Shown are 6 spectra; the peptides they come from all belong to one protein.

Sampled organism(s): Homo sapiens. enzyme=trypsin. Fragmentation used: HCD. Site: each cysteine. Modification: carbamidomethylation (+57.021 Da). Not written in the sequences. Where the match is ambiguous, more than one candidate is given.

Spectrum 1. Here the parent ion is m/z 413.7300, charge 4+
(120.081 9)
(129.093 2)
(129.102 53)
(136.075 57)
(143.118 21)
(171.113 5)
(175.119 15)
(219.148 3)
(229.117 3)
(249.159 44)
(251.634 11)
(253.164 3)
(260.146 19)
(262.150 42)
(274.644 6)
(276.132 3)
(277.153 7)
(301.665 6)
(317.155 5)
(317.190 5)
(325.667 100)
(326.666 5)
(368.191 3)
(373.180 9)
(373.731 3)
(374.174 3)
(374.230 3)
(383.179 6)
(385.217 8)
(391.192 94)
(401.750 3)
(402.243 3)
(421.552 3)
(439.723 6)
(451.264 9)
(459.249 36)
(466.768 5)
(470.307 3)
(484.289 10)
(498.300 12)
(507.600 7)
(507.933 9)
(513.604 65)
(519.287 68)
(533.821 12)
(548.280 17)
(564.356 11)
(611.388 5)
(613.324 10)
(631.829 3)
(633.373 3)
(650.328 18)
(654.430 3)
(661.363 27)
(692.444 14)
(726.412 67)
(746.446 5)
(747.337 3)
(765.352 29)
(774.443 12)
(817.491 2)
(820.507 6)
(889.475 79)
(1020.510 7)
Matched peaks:
- immonium Y, 136.075
- y1, 175.119
- int(DI), 229.117
- a2, 249.159
- y4-NH3^2, 251.634
- y4^2, 260.146
- y2, 262.150
- b2, 277.153
- y5-NH3^2, 317.155
- y5^2, 325.667
- y3-H2O, 373.180
- y6^2, 383.179
- int(IRD), 385.217
- y3, 391.192
- y10^3, 421.552
- y7^2, 439.723
- y11^3, 459.249
- int(IRDI), 498.300
- y12^3, 513.604
- y4, 519.287
- int(YIRD), 548.280
- y10^2, 631.829
- a5, 633.373
- y5, 650.328
- b5, 661.363
- y6-H2O, 747.337
- y6, 765.352
- b6, 774.443
Proposed peptide: LYIRDILDMKESR
P(correct): 90%

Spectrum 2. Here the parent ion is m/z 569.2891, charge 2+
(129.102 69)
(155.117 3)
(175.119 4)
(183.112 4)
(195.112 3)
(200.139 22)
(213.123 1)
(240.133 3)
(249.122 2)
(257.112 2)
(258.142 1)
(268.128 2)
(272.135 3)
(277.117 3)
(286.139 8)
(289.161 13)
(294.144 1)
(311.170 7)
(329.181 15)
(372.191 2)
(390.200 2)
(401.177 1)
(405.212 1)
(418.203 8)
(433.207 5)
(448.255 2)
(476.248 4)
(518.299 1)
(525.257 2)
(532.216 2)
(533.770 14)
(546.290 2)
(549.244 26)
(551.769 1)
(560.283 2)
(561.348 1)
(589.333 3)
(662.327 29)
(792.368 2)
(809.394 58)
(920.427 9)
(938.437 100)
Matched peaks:
- y1, 175.119
- b2-NH3, 183.112
- b2, 200.139
- int(KE-H2O), 240.133
- int(EF-CO), 249.122
- int(KE), 258.142
- y2-NH3, 272.135
- int(EF), 277.117
- y2, 289.161
- b3-H2O, 311.170
- b3, 329.181
- int(EFL-H2O), 372.191
- int(EFL), 390.200
- y3-NH3, 401.177
- int(KEF), 405.212
- y3, 418.203
- a4, 448.255
- b4, 476.248
- int(KEFL), 518.299
- y8-NH3^2, 525.257
- y4-NH3, 532.216
- y8^2, 533.770
- y4, 549.244
- precursor-H2O^2, 560.283
- b5, 589.333
- y5, 662.327
- y6-NH3, 792.368
- y6, 809.394
- y7-H2O, 920.427
- y7, 938.437
Proposed peptide: AKEFLMENR
P(correct): 99%

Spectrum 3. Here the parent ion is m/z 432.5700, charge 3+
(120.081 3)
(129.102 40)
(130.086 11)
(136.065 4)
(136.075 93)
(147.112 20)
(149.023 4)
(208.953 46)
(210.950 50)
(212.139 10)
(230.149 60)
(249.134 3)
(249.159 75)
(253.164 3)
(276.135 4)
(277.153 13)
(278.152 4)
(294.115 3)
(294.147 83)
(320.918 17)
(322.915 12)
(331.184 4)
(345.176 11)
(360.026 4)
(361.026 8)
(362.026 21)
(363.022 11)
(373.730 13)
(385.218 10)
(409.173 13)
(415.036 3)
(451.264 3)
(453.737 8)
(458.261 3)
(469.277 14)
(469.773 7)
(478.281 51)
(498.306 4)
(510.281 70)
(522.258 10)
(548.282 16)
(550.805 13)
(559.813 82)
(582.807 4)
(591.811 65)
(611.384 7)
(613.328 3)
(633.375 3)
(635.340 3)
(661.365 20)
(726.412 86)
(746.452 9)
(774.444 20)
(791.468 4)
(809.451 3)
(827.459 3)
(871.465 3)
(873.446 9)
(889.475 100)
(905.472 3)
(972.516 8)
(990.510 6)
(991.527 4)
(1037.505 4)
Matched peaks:
- y1-H2O, 129.102
- y1-NH3, 130.086
- immonium Y, 136.075
- y1, 147.112
- y2-CH4SO, 230.149
- a2, 249.159
- y2-H2O, 276.135
- b2, 277.153
- y2, 294.147
- b5^2, 331.184
- y3-CH4SO, 345.176
- int(IRD), 385.218
- y3, 409.173
- y7^2, 453.737
- y4-CH4SO, 458.261
- y8-CH4SO^2, 478.281
- y8^2, 510.281
- y4, 522.258
- int(YIRD), 548.282
- y9-CH4SO^2, 559.813
- y9-H2O^2, 582.807
- y9^2, 591.811
- y5, 635.340
- b5, 661.365
- a6, 746.452
- b6, 774.444
Proposed peptide: LYIRDILDM[Oxidation]K
P(correct): 99%

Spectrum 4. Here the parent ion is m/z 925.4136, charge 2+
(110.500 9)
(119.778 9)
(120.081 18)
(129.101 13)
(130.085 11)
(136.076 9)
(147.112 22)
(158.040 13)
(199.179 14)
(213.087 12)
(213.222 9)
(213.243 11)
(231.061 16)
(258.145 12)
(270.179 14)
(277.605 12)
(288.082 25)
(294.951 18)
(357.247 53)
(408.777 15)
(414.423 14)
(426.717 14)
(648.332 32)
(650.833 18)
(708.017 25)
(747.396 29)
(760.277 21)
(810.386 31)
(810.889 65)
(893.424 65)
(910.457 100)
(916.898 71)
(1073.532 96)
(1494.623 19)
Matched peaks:
- immonium F, 120.081
- y1-H2O, 129.101
- y1-NH3, 130.085
- immonium Y, 136.076
- y1, 147.112
- b2, 231.061
- b3, 288.082
- y5, 648.332
- y10^2, 650.833
- y6, 747.396
- b7-NH3, 760.277
- y13^2, 810.386
- y7-NH3, 893.424
- y7, 910.457
- precursor-NH3^2, 916.898
- y8, 1073.532
Proposed peptide: DDGFDNLYYVTREDK
P(correct): 99%

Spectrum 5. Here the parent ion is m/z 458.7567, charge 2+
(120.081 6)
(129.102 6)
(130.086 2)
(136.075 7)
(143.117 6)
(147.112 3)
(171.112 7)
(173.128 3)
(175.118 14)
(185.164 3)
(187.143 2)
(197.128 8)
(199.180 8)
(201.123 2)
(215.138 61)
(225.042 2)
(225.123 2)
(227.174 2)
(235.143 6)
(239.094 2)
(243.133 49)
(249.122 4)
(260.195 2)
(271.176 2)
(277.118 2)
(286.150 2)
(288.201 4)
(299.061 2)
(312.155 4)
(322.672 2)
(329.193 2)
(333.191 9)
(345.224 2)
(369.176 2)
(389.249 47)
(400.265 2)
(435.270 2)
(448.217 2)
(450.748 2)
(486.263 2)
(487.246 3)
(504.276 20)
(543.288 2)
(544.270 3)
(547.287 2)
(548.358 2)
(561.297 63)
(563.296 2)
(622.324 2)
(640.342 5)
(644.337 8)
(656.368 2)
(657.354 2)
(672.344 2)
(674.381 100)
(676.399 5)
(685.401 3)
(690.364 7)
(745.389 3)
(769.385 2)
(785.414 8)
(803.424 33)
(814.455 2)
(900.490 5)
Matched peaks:
- int(IG-CO), 143.117
- int(IG), 171.112
- y1, 175.118
- a2, 215.138
- b2-H2O, 225.123
- b2, 243.133
- y2-NH3, 271.176
- y2, 288.201
- y3, 389.249
- y4-H2O, 486.263
- y4-NH3, 487.246
- y4, 504.276
- y5-H2O, 543.288
- y5-NH3, 544.270
- y5, 561.297
- y6-H2O, 656.368
- y6-NH3, 657.354
- y6, 674.381
- y7-H2O, 785.414
- y7, 803.424
Proposed peptide: IEIGDTIR
P(correct): 99%

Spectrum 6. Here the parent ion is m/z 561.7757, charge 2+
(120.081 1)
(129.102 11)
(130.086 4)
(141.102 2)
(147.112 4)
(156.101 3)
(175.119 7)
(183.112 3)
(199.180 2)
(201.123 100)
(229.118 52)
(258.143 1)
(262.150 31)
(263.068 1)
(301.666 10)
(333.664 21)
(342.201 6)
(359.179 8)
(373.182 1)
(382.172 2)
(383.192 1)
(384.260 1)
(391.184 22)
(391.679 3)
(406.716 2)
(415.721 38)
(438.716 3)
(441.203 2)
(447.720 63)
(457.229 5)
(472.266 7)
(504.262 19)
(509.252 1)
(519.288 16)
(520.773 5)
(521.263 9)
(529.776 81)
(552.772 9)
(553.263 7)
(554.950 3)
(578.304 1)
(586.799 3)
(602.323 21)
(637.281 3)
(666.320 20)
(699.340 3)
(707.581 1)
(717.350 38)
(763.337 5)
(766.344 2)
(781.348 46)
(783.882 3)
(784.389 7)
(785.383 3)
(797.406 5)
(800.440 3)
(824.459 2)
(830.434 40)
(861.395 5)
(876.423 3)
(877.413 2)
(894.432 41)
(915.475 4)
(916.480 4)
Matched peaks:
- y1, 175.119
- a2, 201.123
- b2, 229.118
- int(KE), 258.143
- y2, 262.150
- int(DM[Oxidation]), 263.068
- y5-CH4SO^2, 301.666
- y5^2, 333.664
- b3, 342.201
- y3-H2O, 373.182
- y6-H2O^2, 382.172
- y7-CH4SO^2, 415.721
- y7-H2O^2, 438.716
- y7^2, 447.720
- b4, 457.229
- y8-CH4SO^2, 472.266
- y8^2, 504.262
- y4, 519.288
- precursor-CH4SO^2, 529.776
- precursor-H2O^2, 552.772
- precursor-NH3^2, 553.263
- y5-CH4SO, 602.323
- y5, 666.320
- y6-CH4SO, 717.350
- y6-H2O, 763.337
- y6, 781.348
- b7-CH4SO, 797.406
- y7-CH4SO, 830.434
- b7, 861.395
- y7-H2O, 876.423
- y7-NH3, 877.413
- y7, 894.432
Proposed peptide: DILDM[Oxidation]KESR
P(correct): 99%

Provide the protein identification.
CST complex subunit STN1 (STN1, Q9H668).

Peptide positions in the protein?
LYIRDILDMK (29-38), LYIRDILDMKESR (29-41), DILDMKESR (33-41), IEIGDTIR (126-133), AKEFLMENR (212-220), DDGFDNLYYVTREDK (284-298).

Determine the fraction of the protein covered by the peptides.
45 out of 368 residues (12%).